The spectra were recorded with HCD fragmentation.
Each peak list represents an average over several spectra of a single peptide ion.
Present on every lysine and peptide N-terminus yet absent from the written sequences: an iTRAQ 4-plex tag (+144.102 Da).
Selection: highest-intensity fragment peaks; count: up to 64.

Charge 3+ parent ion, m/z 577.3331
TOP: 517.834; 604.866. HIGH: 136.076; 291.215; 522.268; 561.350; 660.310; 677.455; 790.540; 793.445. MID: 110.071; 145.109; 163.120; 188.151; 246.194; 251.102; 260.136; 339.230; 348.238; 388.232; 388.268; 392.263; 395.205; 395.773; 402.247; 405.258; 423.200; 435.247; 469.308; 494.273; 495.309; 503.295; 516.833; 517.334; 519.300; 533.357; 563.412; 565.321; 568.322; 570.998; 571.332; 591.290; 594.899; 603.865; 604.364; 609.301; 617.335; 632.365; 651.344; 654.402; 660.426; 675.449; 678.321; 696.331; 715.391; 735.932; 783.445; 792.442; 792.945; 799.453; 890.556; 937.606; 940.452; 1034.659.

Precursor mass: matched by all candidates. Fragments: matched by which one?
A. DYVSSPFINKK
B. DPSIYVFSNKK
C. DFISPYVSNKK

The answer is DYVSSPFINKK, option A.

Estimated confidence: high
Identified fragments: 291.215 y1 +K, 563.412 y2 +K, 677.455 y3 +N, 339.230 y3 2+, 790.540 y4 +I, 395.773 y4 2+, 937.606 y5 +F, 469.308 y5 2+, 1034.659 y6 +P, 517.834 y6 2+, 561.350 y7 2+ +S, 604.866 y8 2+ +S, 654.402 y9 2+ +V, 735.932 y10 2+ +Y, 260.136 b1 +D, 423.200 b2 +Y, 522.268 b3 +V, 609.301 b4 +S, 696.331 b5 +S, 940.452 b7 +PF, 660.426 y3-NH3, 591.290 b4-H2O, 678.321 b5-H2O, 395.205 a2, 494.273 a3, 571.332 parent-H2O 3+, 136.076 immonium Y, 145.109 whole tag